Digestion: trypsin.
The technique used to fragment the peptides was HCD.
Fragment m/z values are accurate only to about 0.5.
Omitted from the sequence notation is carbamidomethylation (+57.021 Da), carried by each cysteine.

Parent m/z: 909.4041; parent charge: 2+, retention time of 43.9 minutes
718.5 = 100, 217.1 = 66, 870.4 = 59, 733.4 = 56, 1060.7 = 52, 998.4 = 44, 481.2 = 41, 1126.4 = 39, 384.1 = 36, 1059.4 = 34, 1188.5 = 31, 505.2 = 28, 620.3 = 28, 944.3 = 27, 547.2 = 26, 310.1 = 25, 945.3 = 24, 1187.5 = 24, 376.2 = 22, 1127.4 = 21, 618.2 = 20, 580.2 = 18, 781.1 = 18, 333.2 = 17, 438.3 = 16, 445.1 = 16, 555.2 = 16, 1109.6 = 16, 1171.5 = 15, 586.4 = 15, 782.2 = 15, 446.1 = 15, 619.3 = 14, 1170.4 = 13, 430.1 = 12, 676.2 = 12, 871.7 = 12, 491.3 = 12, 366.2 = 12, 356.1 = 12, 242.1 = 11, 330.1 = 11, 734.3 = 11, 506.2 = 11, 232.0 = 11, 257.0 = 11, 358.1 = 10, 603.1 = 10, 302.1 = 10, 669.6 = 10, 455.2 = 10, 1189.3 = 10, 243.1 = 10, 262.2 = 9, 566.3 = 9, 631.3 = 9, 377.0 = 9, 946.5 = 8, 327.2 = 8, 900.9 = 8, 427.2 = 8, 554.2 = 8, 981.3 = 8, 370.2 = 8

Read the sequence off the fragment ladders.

The precursor appears at m/z 909.4041 with charge 2+; its neutral mass is 1816.794 Da.

y ladder as read from the C-terminus, with water plus a proton (19.018) as the base:
y2 262.2: +243.2 = perhaps D + K/Q, or E + N, or G + W, or R + S (order unknown)
y3 376.2: +114.0 = N
y4 505.2: +129.0 = E
y5 618.2: +113.0 = L/I
y7 944.3: +326.1 = a mass that would fit Y + Y
y8 1059.4: +115.1 = D
y9 1187.5: +128.1 = K/Q
Spacing between the final y ion and MH+: 630.3 = a gap, not read here

b-ion series, N-terminus onward, starting at 1.007 (a proton):
b2 217.1: +216.1 = perhaps D + T, or E + S (order unknown)
b3 330.1: +113.0 = L/I
b4 445.1: +115.0 = D
b5 631.3: +186.2 = W

Sequence with mass gaps: <216.1>LDW(K/Q)D<326.1>LEN<243.2>. L = Leu or Ile.

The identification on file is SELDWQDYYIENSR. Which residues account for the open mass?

216.1 = SE (calculated 216.075)
326.1 = YY (calculated 326.127)
243.2 = SR (calculated 243.133)
Whole peptide: calculated 1816.790 Da, measured 1816.794.

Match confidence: 0.99
What each peak is: 217.1 is b2+; 262.2 is y2+; 302.1 is a3+; 330.1 is b3+; 358.1 is y3-H2O+; 376.2 is y3+; 427.2 is b4-H2O+; 445.1 is b4+; 505.2 is y4+; 506.2 is y4+ isotope; 618.2 is y5+; 631.3 is b5+; 944.3 is y7+; 1059.4 is y8+; 1187.5 is y9+